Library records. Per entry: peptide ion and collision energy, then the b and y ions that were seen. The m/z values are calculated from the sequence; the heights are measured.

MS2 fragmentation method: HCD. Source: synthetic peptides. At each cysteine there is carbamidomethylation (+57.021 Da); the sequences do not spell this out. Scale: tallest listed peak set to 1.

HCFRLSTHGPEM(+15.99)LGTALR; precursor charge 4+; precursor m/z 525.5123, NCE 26
490.5519:1.00 [b12+++]
517.3093:0.66 [y5]
441.5401:0.45 [b11+++]
630.3933:0.28 [y6]
735.3243:0.24 [b12++]
520.2482:0.21 [b8++]
460.2878:0.17 [y4]
548.7589:0.17 [b9++]
661.8066:0.17 [b11++]
528.2466:0.14 [b13+++]
530.7764:0.14 [y10++]
547.2538:0.10 [b14+++]
654.6610:0.10 [y17+++]
175.1190:0.07 [y1]
359.2401:0.07 [y3]
502.2657:0.07 [y9++]
777.4287:0.07 [y7]
601.3174:0.03 [y16+++]

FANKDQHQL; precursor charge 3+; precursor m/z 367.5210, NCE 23
477.2436:1.00 [y8++]
441.7250:0.56 [y7++]
640.3049:0.11 [y5]
219.1128:0.09 [b2]
768.3999:0.09 [y6]
132.1019:0.08 [y1]
384.7036:0.07 [y6++]
485.2305:0.07 [b8++]
260.1605:0.06 [y2]
421.2012:0.06 [b7++]

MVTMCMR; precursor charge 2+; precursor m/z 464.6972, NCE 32
698.2783:1.00 [y5]
797.3467:0.21 [y6]
231.1162:0.13 [b2]
466.1901:0.13 [y3]
597.2306:0.12 [y4]
175.1190:0.07 [y1]
306.1594:0.04 [y2]
332.1638:0.03 [b3]

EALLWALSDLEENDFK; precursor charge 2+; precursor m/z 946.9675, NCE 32
314.1711:1.00 [b3]
201.0870:0.85 [b2]
1280.6005:0.46 [y11]
1096.4794:0.44 [y9]
1209.5634:0.40 [y10]
1466.6798:0.29 [y12]
523.2511:0.28 [y4]
652.2937:0.25 [y5]
294.1812:0.22 [y2]
894.4203:0.21 [y7]
427.2551:0.20 [b4]
781.3363:0.18 [y6]
1009.4473:0.18 [y8]
684.3715:0.17 [b6]
147.1128:0.15 [y1]
613.3344:0.12 [b5]
409.2082:0.06 [y3]
1579.7639:0.05 [y13]
846.9276:0.01 [y14++]